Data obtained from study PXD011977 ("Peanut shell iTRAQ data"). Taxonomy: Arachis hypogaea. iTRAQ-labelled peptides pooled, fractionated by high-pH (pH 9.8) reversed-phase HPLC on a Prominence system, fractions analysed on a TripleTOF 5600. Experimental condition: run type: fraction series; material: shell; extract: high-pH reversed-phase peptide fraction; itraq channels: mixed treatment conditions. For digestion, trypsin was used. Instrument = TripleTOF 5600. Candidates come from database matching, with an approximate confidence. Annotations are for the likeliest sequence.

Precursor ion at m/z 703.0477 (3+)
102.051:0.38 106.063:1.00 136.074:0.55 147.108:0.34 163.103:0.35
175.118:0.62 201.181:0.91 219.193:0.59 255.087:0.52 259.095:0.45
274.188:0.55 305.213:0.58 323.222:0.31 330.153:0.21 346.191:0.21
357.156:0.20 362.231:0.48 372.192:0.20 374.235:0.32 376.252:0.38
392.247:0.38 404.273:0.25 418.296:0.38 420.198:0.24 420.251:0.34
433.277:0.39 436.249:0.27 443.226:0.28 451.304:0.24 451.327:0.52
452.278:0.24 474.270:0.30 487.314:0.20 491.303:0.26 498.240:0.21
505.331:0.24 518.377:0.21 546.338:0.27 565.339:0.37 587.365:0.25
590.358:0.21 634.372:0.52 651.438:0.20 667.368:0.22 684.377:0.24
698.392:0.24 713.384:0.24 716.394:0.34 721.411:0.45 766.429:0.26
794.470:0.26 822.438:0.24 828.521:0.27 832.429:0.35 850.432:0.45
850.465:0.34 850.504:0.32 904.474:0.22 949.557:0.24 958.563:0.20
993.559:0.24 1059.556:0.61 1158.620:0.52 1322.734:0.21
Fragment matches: 175.118 [y1] | 274.188 [y2] | 474.270 [y4] | 716.394 [y6] | 1158.620 [y10] | 392.247 [b1] | 505.331 [b2] | 634.372 [b3] | 721.411 [b4] | 698.392 [y6-18] | 487.314 [b2-18] | 832.429 [b5-18] | 305.213 [tag ion]
Leading candidate: (+304.21)-SIESEVVDLDELEAVR (high, 99%)
Modifications: an iTRAQ 8-plex tag on the N-terminus; Calculated mass: 2106.0999 Da; Precursor error: +10.1 ppm; Share of listed intensity explained: 24%; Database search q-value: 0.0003; Measured neutral mass: 2106.121 Da